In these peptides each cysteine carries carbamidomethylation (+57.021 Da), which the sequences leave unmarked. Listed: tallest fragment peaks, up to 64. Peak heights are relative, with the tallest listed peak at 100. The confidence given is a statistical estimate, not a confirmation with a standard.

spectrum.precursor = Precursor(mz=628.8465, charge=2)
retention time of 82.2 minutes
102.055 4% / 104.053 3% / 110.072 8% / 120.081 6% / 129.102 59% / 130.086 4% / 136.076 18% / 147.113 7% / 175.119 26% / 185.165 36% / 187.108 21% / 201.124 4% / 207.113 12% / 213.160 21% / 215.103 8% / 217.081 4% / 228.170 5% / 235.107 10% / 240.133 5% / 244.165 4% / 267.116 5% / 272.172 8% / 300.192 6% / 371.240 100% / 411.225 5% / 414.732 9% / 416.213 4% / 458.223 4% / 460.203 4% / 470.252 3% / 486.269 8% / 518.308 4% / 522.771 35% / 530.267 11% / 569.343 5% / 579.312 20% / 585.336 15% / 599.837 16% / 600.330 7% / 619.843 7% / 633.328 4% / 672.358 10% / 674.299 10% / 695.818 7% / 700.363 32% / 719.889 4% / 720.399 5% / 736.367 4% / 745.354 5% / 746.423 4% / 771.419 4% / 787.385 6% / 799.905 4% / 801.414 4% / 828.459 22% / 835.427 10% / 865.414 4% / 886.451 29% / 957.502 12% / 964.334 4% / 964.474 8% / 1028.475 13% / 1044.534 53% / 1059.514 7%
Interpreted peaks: immonium E at 102.06 | y1 at 175.12 | a2 at 185.17 | internal-DV-CO at 187.11 | internal-LS at 201.12 | b2 at 213.16 | internal-DV at 215.10 | internal-SE at 217.08 | b3 at 300.19 | y3 at 371.24 | b4-H2O at 411.23 | y7²⁺ at 414.73 | internal-KDVD at 458.22 | internal-SEKD at 460.20 | y8-H2O²⁺ at 470.25 | y4 at 486.27 | y9²⁺ at 522.77 | y10²⁺ at 579.31 | y5 at 585.34 | parent-H2O²⁺ at 619.84 | b6 at 672.36 | y6 at 700.36 | b7 at 771.42 | y7 at 828.46 | b8 at 886.45 | y8 at 957.50 | y9 at 1044.53
Putative peptide: VLSEKDVDPVR
How sure: very high, 99%
Modifications: none
Molecular formula: C54H93N15O19
Mass error: +1.0 ppm
Explained intensity: 62%
Cleavages seen: 9 of 10
Protein match: DNA-directed RNA polymerase II subunit RPB1 (POLR2A, P24928)
Location: 1346-1356
Organism: Homo sapiens
Measured neutral mass: 1255.678 Da

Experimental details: The sample originates from Homo sapiens. Ion dissociation was performed by HCD.